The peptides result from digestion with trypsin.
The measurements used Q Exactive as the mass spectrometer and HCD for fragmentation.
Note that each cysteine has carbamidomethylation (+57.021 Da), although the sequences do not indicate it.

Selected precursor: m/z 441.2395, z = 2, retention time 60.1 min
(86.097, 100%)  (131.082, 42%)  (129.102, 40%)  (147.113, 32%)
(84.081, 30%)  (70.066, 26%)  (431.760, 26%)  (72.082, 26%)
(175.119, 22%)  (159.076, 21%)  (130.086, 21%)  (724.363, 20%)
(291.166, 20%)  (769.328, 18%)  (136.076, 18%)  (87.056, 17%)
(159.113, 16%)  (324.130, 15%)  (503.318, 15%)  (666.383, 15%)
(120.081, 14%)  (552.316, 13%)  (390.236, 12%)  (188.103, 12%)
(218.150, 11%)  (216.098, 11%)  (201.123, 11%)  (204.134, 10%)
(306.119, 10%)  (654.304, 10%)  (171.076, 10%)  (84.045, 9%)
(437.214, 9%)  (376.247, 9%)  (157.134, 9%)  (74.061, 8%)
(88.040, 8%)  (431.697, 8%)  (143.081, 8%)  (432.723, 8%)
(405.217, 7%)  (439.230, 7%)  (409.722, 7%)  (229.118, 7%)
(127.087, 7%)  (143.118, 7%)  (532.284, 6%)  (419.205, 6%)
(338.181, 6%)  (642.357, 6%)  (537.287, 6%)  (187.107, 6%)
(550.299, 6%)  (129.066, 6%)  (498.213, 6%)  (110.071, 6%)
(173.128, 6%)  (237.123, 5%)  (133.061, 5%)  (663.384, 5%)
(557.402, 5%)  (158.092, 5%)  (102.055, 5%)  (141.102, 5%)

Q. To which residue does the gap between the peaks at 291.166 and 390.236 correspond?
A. Spacing 99.070 -> valine (V), residue mass 99.068.

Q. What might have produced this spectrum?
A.
1. NTYLVSGK | 0.99

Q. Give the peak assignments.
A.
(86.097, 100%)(imm(L/I))  (131.082, 42%)(unknown)  (129.102, 40%)(y1-H2O)  (147.113, 32%)(y1)
(84.081, 30%)(imm(K-NH3))  (70.066, 26%)(unknown)  (431.760, 26%)(unknown)  (72.082, 26%)(imm(V))
(175.119, 22%)(unknown)  (159.076, 21%)(unknown)  (130.086, 21%)(y1-NH3)  (724.363, 20%)(unknown)
(291.166, 20%)(y3)  (769.328, 18%)(unknown)  (136.076, 18%)(imm(Y))  (87.056, 17%)(a1)
(159.113, 16%)(unknown)  (324.130, 15%)(unknown)  (503.318, 15%)(y5)  (666.383, 15%)(y6)
(120.081, 14%)(unknown)  (552.316, 13%)(unknown)  (390.236, 12%)(y4)  (188.103, 12%)(a2)
(218.150, 11%)(unknown)  (216.098, 11%)(b2)  (201.123, 11%)(unknown)  (204.134, 10%)(y2)
(306.119, 10%)(unknown)  (654.304, 10%)(unknown)  (171.076, 10%)(unknown)  (84.045, 9%)(unknown)
(437.214, 9%)(unknown)  (376.247, 9%)(unknown)  (157.134, 9%)(unknown)  (74.061, 8%)(imm(T))
(88.040, 8%)(unknown)  (431.697, 8%)(unknown)  (143.081, 8%)(unknown)  (432.723, 8%)(precursor-NH3(2+))
(405.217, 7%)(unknown)  (439.230, 7%)(unknown)  (409.722, 7%)(unknown)  (229.118, 7%)(unknown)
(127.087, 7%)(unknown)  (143.118, 7%)(unknown)  (532.284, 6%)(unknown)  (419.205, 6%)(unknown)
(338.181, 6%)(unknown)  (642.357, 6%)(unknown)  (537.287, 6%)(unknown)  (187.107, 6%)(y2-NH3)
(550.299, 6%)(unknown)  (129.066, 6%)(unknown)  (498.213, 6%)(unknown)  (110.071, 6%)(unknown)
(173.128, 6%)(unknown)  (237.123, 5%)(unknown)  (133.061, 5%)(unknown)  (663.384, 5%)(unknown)
(557.402, 5%)(unknown)  (158.092, 5%)(unknown)  (102.055, 5%)(unknown)  (141.102, 5%)(unknown)

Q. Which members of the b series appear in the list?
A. b2.

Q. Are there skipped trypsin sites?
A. No missed sites.

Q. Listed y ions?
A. y1, y2, y3, y4, y5 and y6.

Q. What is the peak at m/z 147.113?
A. For m/z 147.113, the assignment is y1: the last residue (K), charge 1+.